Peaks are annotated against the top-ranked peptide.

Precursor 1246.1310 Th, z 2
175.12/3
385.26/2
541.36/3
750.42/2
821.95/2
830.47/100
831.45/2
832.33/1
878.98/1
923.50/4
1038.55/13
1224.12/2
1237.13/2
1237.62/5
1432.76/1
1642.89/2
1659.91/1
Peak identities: 175.12: y1 | 385.26: y3 | 541.36: y4 | 750.42: y6-NH3 | 821.95: y16-NH3++ | 830.47: y16++ | 832.33: b9 | 878.98: y17-H2O++ | 923.50: y18++ | 1038.55: y20++ | 1237.13: precursor-H2O++ | 1237.62: precursor-NH3++ | 1432.76: y14-NH3 | 1642.89: y16-NH3 | 1659.91: y16
Potential peptides:
1. GATADTEADPIAAQAAQAAPERPLR, probability 90%
Chemical formula: C104H171N33O38
Calculated monoisotopic mass: 2490.2463 Da
Mass error: +0.5 ppm
Explained intensity: 98%
Organism: Frankia alni

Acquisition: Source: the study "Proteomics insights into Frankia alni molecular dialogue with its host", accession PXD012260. Biological source: Frankia alni ACN14a. Sample details: strain: ACN14a. The protease used was trypsin. MS/MS acquired on Q Exactive.